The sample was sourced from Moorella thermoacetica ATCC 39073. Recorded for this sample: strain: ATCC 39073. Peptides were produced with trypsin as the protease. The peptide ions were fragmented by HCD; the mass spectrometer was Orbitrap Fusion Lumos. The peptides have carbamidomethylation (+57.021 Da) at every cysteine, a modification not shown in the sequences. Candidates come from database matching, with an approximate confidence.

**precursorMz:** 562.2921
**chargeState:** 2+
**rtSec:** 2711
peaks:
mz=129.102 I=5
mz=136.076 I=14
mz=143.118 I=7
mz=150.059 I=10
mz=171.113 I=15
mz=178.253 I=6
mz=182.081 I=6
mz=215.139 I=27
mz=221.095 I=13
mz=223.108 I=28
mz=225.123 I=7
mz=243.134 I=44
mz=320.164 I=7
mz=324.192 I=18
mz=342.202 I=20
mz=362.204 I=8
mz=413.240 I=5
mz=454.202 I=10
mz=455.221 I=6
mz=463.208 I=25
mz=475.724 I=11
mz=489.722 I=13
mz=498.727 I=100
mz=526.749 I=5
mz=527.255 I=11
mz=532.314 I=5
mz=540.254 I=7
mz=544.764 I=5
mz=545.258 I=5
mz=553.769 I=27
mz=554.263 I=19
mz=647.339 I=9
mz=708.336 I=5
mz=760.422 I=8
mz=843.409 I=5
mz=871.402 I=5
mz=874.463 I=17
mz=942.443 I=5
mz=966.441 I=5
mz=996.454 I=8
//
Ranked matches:
1. SYNLNAVTGGK, 60%
2. another sequence or form, 40%
Measured neutral mass: 1122.570 Da
Peak labels:
| m/z | ion |
|---|---|
| 129.102 | y1-H2O |
| 136.076 | Y immonium |
| 223.108 | a2 |
| 362.204 | y4 |
| 532.314 | y6 |
| 553.769 | precursor-NH3^2 |